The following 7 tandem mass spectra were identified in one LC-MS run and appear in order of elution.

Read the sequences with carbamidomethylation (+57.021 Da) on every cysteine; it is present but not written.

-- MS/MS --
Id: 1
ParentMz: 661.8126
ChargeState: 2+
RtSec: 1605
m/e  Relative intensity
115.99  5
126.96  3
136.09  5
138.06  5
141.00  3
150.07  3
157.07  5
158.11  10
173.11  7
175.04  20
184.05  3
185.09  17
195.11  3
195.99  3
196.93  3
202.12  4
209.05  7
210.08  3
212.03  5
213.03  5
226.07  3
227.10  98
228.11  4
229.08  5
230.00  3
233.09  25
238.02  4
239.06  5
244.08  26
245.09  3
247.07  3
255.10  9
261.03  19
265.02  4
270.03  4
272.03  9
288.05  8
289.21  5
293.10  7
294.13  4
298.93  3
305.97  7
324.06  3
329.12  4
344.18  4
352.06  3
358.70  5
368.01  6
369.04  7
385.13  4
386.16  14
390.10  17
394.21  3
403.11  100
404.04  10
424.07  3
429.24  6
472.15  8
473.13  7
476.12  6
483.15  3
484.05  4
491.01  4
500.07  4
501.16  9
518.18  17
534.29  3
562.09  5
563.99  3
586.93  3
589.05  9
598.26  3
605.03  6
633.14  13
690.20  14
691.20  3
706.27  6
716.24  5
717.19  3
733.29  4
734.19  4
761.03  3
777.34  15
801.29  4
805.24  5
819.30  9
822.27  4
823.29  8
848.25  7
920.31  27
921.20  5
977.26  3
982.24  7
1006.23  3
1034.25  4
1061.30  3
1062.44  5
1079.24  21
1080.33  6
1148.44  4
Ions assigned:
136.09	Y immonium
157.07	y1-H2O
175.04	y1
226.07	b2-H2O
227.10	b2-NH3
244.08	b2
272.03	y2-NH3
324.06	b3-NH3
385.13	y4-H2O
386.16	y4-NH3
403.11	y4
404.04	y4 isotope
476.12	a4
501.16	y5-NH3
518.18	y5
589.05	y6
633.14	b5
690.20	y7
691.20	y7 isotope
706.27	a6
716.24	b6-H2O
777.34	a7
801.29	y8-H2O
805.24	b7
819.30	y8
920.31	b8
921.20	b8 isotope
977.26	b9
982.24	y9
1079.24	y10
1080.33	y10 isotope
1148.44	b11
Proposed peptide: SRPYETADGGNR - 99%
Order not shown by the fragments: S1-R2, G10-N11

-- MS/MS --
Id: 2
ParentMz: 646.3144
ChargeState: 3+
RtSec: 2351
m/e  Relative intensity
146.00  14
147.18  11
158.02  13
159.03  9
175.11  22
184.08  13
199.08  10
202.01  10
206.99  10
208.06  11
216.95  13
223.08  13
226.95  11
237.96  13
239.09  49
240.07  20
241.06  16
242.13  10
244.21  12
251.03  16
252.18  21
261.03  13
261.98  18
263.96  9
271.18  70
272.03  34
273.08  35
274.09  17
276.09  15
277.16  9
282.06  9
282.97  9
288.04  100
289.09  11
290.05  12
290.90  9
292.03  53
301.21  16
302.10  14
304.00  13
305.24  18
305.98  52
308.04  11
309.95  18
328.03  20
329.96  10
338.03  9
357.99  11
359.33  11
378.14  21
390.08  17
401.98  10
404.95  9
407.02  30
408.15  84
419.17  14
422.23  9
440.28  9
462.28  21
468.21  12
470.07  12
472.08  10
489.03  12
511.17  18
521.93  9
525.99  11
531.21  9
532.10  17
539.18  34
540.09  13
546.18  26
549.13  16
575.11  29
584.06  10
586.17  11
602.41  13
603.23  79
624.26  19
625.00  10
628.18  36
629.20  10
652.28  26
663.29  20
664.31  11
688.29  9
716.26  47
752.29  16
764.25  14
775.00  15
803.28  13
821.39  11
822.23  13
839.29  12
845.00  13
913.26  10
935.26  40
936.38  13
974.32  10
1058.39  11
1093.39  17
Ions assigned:
175.11	y1
276.09	a2
304.00	y2 or b2
419.17	b3
462.28	y4
468.21	y9^2
549.13	y5
603.23	b5
663.29	y6
664.31	y6 isotope
716.26	b6
764.25	y7
821.39	y8
935.26	y9
936.38	y9 isotope
1093.39	y11
Proposed peptide: M[Oxidation]RDLALQSANGTNSASER - 99%
Order not shown by the fragments: M1-D3, L4-A5, S8-A9, A15-E17

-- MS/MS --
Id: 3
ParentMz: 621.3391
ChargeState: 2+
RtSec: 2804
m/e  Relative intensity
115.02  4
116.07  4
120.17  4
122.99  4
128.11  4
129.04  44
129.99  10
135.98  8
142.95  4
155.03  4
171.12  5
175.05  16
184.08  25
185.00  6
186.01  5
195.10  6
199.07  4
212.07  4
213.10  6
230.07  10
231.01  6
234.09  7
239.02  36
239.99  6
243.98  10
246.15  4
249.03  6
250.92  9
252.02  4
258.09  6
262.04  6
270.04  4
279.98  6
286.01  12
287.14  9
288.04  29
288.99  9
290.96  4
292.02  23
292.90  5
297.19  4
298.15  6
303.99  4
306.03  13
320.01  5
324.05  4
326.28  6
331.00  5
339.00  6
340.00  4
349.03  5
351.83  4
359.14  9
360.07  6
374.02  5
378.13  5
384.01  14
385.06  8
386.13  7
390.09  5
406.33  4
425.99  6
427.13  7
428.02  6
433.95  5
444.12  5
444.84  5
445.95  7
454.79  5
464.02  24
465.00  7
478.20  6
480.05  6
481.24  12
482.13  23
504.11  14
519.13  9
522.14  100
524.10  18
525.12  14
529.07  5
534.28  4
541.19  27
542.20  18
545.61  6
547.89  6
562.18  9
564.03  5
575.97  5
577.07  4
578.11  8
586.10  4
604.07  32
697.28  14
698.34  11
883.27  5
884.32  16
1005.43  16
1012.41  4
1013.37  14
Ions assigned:
175.05	y1
212.07	b2-H2O
213.10	b2-NH3
230.07	b2
246.15	y2
359.14	b3
427.13	y4-NH3
444.12	y4
524.10	y5-NH3
541.19	y5
697.28	y7
1012.41	y9
Proposed peptide: TKEWGVPPTAR - 90%
Order not shown by the fragments: T1-K2, G5-V6, P8-T9

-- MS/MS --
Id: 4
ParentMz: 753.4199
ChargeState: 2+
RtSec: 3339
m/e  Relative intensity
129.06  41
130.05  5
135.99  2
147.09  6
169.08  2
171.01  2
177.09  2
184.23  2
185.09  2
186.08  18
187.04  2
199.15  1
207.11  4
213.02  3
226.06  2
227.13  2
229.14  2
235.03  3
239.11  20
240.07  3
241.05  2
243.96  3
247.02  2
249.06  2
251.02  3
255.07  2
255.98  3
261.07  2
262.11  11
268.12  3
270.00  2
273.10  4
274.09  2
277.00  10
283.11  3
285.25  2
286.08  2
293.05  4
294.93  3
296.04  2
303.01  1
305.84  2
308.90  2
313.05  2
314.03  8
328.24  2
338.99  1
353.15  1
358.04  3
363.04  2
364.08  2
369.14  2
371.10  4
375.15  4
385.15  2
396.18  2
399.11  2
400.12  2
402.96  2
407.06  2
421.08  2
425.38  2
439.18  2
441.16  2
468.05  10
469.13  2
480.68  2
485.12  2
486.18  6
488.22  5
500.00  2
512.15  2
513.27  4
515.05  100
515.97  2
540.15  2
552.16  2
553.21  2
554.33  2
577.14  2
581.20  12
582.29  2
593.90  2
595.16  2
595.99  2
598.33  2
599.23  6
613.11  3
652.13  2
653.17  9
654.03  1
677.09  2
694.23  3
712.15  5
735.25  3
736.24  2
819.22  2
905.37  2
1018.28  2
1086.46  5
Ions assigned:
129.06	y1-H2O
147.09	y1
207.11	a2
235.03	b2
262.11	y2
375.15	y3
488.22	y4
1086.46	y10
Proposed peptide: FSGKPDTATIIIDK - 90%
Order not shown by the fragments: F1-S2, G3-K4, P5-I10

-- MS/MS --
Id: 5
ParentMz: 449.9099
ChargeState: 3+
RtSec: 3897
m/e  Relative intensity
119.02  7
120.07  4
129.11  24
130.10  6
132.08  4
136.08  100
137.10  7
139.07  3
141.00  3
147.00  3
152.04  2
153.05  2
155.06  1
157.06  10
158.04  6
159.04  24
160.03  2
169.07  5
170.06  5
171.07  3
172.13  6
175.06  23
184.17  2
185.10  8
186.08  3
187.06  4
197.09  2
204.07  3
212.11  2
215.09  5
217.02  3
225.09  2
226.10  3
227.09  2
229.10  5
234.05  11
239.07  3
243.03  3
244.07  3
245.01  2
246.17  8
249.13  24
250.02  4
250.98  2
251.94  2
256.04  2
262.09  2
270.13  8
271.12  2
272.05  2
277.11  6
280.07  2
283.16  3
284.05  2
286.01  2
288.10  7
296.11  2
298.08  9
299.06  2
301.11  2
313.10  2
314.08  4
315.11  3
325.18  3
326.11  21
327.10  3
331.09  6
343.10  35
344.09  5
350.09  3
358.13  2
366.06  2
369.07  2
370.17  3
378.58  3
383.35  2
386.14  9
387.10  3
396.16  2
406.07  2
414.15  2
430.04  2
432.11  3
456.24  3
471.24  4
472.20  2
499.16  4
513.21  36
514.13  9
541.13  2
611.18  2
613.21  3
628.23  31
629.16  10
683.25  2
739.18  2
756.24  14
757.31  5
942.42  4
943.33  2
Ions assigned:
136.08	Y immonium
157.06	y1-H2O
159.04	W immonium
175.06	y1
249.13	a2
277.11	b2
326.11	y3-NH3
343.10	y3
456.24	y4
513.21	y5
514.13	y5 isotope
628.23	y6
629.16	y6 isotope
756.24	y7
757.31	y7 isotope
942.42	y8
943.33	y8 isotope
Proposed peptide: YLEWKDGIPAR - 99%
Order not shown by the fragments: Y1-L2, P9-A10

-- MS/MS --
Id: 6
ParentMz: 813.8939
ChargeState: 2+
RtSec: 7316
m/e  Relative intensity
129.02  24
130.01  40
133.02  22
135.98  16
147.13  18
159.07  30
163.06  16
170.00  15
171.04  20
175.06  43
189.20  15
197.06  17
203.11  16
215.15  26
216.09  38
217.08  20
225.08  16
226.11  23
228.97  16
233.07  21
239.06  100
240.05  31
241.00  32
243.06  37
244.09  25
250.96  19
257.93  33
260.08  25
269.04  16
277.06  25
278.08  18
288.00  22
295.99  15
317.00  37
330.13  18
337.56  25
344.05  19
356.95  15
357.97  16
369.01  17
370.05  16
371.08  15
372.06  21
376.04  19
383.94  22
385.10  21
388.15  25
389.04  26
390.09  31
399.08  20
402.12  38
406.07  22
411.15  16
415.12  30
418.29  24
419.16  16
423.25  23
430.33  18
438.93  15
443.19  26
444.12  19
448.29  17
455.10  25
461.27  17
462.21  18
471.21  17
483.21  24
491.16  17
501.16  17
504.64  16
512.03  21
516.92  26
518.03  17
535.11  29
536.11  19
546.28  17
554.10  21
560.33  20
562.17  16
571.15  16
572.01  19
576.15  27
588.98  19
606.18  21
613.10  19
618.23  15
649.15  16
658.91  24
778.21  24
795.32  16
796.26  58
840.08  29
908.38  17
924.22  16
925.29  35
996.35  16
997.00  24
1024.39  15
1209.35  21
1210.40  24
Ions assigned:
129.02	y1-H2O
147.13	y1
159.07	W immonium
175.06	a2
203.11	b2
260.08	y2-H2O
317.00	b3
388.15	y3-H2O
390.09	a4
406.07	y3
418.29	b4
535.11	y4
795.32	y6
Proposed peptide: MANTWVEFLEQMK - 99%
Order not shown by the fragments: M1-A2, W5-E7, F8-L9, Q11-M12

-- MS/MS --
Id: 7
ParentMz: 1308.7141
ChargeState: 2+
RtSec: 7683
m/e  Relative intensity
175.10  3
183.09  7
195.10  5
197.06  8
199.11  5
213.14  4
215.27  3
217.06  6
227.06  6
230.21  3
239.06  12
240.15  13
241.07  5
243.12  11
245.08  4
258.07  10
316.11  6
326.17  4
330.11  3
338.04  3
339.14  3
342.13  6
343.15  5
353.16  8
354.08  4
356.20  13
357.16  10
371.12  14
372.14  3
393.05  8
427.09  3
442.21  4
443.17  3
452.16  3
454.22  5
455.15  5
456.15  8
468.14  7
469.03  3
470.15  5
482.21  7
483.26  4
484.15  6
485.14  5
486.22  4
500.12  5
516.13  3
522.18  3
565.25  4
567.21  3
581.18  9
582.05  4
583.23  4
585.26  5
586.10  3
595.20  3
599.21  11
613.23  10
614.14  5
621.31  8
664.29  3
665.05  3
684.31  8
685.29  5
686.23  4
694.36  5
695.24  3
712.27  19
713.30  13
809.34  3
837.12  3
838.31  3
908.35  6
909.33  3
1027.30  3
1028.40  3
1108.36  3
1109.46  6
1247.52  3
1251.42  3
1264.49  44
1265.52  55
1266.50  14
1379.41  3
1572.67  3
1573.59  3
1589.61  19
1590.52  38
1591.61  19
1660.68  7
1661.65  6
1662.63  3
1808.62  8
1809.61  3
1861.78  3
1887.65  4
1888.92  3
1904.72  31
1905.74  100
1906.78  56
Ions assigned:
175.10	y1
258.07	b2
353.16	b3-H2O
371.12	b3
372.14	b3 isotope
393.05	y3
456.15	a4
484.15	b4
522.18	y4
585.26	a5
595.20	b5-H2O
613.23	b5
614.14	b5 isotope
621.31	y5
684.31	a6
694.36	b6-H2O
712.27	b6
809.34	b7
837.12	y7
908.35	y8
909.33	y8 isotope
1027.30	b9
1108.36	y10
1247.52	y12-NH3
1264.49	y12
1572.67	y15-NH3
1573.59	y15-NH3 isotope
1589.61	y15
1660.68	y16
1661.65	y16 isotope
1904.72	y18
Proposed peptide: KEIIEVPFAPLDGVTVASEVEAFR - 98%
Order not shown by the fragments: K1-E2, P10-D12, G13-V14, T15-V16, S18-E19, A22-F23

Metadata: The study's record names Vibrio cholerae O1 biovar El Tor str. N16961 and Vibrio phage ICP1_2006_E. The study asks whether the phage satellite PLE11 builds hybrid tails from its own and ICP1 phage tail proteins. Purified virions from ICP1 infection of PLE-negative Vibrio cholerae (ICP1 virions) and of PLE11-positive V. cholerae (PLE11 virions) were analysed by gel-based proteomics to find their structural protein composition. Recorded for this sample: strain: ICP1_2006_Dha_E deltaCRISPR deltacas2-3; material: purified ICP1 virions; genotype: PLE-negative host; treatment: infection with ICP1_2006_Dha_E deltaCRISPR deltacas2-3 at MOI 2.5. The digestion used trypsin. Spectra were acquired by HCD fragmentation; the instrument was Orbitrap Fusion Lumos. Fragment m/z values are accurate only to about 0.5.